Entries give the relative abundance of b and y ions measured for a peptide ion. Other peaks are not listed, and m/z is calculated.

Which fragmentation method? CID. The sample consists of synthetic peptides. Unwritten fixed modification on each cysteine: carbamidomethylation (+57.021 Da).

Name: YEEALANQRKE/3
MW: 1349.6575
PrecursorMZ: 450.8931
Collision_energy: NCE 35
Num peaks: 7
293.113 14 b2+
373.201 3 y6++
422.156 2 b3+
429.743 6 y7++
465.262 13 y8++
529.783 100 y9++
594.304 17 y10++

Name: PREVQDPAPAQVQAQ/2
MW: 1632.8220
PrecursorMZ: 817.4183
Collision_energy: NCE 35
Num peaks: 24
445.241 2 y4+
482.272 4 b4+
495.754 2 b9++
531.272 1 b10++
573.299 3 y5+
595.302 11 b11++
610.331 15 b5+
644.336 7 y6+
644.836 5 b12++
708.865 38 b13++
725.358 100 b6+
741.389 44 y7+
744.384 47 b14++
768.892 13 y14++
893.448 47 b8+
909.479 72 y9+
990.500 1 b9+
1024.506 6 y10+
1061.537 8 b10+
1152.564 1 y11+
1189.596 14 b11+
1288.664 10 b12+
1416.723 3 b13+
1487.760 3 b14+

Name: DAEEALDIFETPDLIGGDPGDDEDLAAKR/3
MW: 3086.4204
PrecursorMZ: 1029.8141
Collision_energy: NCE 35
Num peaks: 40
316.114 1 b3+
445.157 3 b4+
516.194 5 b5+
516.751 2 y9++
545.262 1 y10++
558.372 4 y5+
593.789 18 y11++
629.278 9 b6+
651.302 4 y12++
673.399 2 y6+
679.813 3 y13++
708.323 22 y14++
744.305 10 b7+
764.866 4 y15++
802.442 4 y7+
821.408 5 y16++
857.389 22 b8+
878.921 3 y17++
917.469 9 y8+
927.447 54 y18++
977.971 47 y19++
1004.457 17 b9+
1042.493 9 y20++
1089.517 3 y10+
1116.027 100 y21++
1133.500 9 b10+
1172.569 25 y22++
1186.570 27 y11+
1230.082 64 y23++
1234.547 11 b11+
1286.624 31 y24++
1301.597 7 y12+
1331.600 9 b12+
1358.618 3 y13+
1386.664 14 y26++
1415.640 4 y14+
1457.162 2 b28++
1559.711 1 b14+
1672.795 3 b15+
1901.865 1 b18+

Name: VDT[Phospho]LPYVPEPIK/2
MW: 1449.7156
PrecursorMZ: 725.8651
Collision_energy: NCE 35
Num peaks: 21
341.710 1 y6++
357.250 8 y3+
396.117 11 b3+
423.242 1 y7++
471.768 5 y8++
486.292 1 y4+
509.201 6 b4+
528.310 1 y9++
583.345 51 y5+
606.253 2 b5+
618.817 21 y10++
676.331 94 y11++
682.413 16 y6+
769.317 3 b6+
845.477 5 y7+
868.385 5 b7+
942.529 100 y8+
1055.614 3 y9+
1094.481 6 b9+
1236.628 1 y10+
1304.617 3 b11+

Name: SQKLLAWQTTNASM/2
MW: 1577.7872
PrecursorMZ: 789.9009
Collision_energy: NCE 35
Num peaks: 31
237.090 2 y2+
308.127 2 y3+
344.193 6 b3+
414.242 3 b7++
422.170 7 y4+
457.277 18 b4+
478.272 1 b8++
523.218 9 y5+
528.795 4 b9++
570.361 71 b5+
579.319 6 b10++
624.266 41 y6+
636.341 7 b11++
641.398 87 b6+
671.859 47 b12++
682.356 17 y12++
715.375 45 b13++
746.385 5 y13++
752.324 90 y7+
827.477 100 b7+
938.404 77 y8+
955.536 45 b8+
1009.441 56 y9+
1056.584 17 b9+
1122.525 12 y10+
1157.631 14 b10+
1235.609 9 y11+
1271.674 8 b11+
1342.711 10 b12+
1363.704 7 y12+
1429.743 1 b13+

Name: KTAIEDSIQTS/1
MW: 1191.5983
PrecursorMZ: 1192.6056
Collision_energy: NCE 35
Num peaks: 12
414.271 3 b4+
448.240 2 y4+
543.314 12 b5+
658.341 43 b6+
745.373 15 b7+
779.342 3 y7+
858.457 90 b8+
892.426 2 y8+
963.463 2 y9+
986.515 85 b9+
1064.511 3 y10+
1087.563 100 b10+

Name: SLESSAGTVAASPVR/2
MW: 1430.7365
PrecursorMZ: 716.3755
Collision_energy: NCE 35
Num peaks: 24
330.166 3 b3+
371.240 35 y3+
417.198 3 b4+
458.272 100 y4+
504.230 3 b5+
529.309 45 y5+
551.796 1 y12++
575.267 15 b6+
600.346 73 y6+
616.318 14 y13++
632.289 6 b7+
699.415 21 y7+
733.336 5 b8+
800.462 13 y8+
832.405 20 b9+
857.484 54 y9+
903.442 16 b10+
928.521 17 y10+
974.479 44 b11+
1015.553 7 y11+
1061.511 24 b12+
1102.585 12 y12+
1231.628 2 y13+
1257.632 4 b14+

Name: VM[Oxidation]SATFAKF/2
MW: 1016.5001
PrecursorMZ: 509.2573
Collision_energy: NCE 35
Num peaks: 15
166.086 39 y1+
247.111 17 b2+
294.181 13 y2+
334.143 5 b3+
365.218 7 y3+
405.180 4 b4+
426.718 12 b8++
459.723 14 y8++
613.334 12 y5+
653.296 4 b6+
684.372 9 y6+
724.333 16 b7+
771.404 100 y7+
852.428 8 b8+
918.439 5 y8+

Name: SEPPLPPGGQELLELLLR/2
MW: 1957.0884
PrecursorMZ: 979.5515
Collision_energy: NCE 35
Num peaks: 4
524.271 3 b5+
718.377 13 b7+
871.514 100 y16++
1434.832 11 y13+

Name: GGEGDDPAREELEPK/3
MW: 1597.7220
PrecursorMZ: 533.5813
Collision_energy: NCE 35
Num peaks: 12
187.108 2 y3++
244.093 10 b3+
416.141 2 b5+
450.743 2 y7++
486.292 5 y4+
534.788 2 y9++
557.226 2 b11++
592.301 14 y10++
649.815 12 y11++
678.326 100 y12++
742.847 18 y13++
744.377 3 y6+

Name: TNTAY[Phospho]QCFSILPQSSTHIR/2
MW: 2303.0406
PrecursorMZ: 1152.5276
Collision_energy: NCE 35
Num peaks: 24
425.262 1 y3+
526.310 1 y4+
613.342 4 y5+
631.212 2 b5+
700.374 5 y6+
759.271 2 b6+
828.432 3 y7+
837.425 2 y14++
919.302 2 b7+
925.485 100 y8+
958.940 2 y15++
994.458 3 y16++
1038.569 40 y9+
1044.982 10 y17++
1065.472 3 b18++
1066.370 5 b8+
1102.004 2 y18++
1238.685 14 y11+
1266.486 3 b10+
1379.570 10 b11+
1385.754 5 y12+
1545.784 8 y13+
1673.843 5 y14+
1778.745 1 b15+

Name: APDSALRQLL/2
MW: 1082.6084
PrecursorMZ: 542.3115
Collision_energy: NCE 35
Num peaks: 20
169.097 2 b2+
245.186 3 y2+
284.124 7 b3+
356.193 2 b7++
371.156 5 b4+
373.245 2 y3+
420.222 15 b8++
442.193 15 b5+
458.267 2 y8++
476.764 100 b9++
506.793 35 y9++
529.346 16 y4+
555.277 5 b6+
642.430 22 y5+
711.378 9 b7+
713.467 9 y6+
800.499 12 y7+
839.437 16 b8+
915.526 11 y8+
952.521 6 b9+

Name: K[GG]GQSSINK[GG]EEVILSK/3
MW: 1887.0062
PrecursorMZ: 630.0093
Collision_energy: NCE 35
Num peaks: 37
214.616 1 b3++
230.660 1 y4++
234.145 25 y2+
258.132 3 b4++
300.167 11 b2+
301.648 1 b5++
344.716 4 y6++
347.229 37 y3+
358.190 6 b6++
409.237 2 y7++
415.212 3 b7++
428.225 19 b3+
460.313 37 y4+
515.257 13 b4+
530.306 57 y8++
536.281 48 b8++
559.381 35 y5+
587.327 100 y9++
600.802 40 b9++
602.289 24 b5+
643.869 8 y10++
665.323 20 b10++
687.385 9 y11++
688.424 81 y6+
714.857 32 b11++
715.373 67 b6+
730.901 22 y12++
771.400 61 b12++
794.931 7 y13++
817.467 95 y7+
823.441 18 y14++
827.942 22 b13++
829.416 22 b7+
871.458 21 b14++
1059.604 9 y8+
1071.554 1 b8+
1173.647 8 y9+

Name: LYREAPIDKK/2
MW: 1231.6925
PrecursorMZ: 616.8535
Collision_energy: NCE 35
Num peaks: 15
275.208 21 y2+
390.235 3 y3+
433.256 2 b3+
478.780 4 y8++
479.753 3 b8++
543.801 9 b9++
560.311 2 y9++
562.298 6 b4+
600.372 9 y5+
633.336 10 b5+
671.409 2 y6+
800.451 2 y7+
843.472 22 b7+
958.499 100 b8+
1086.594 26 b9+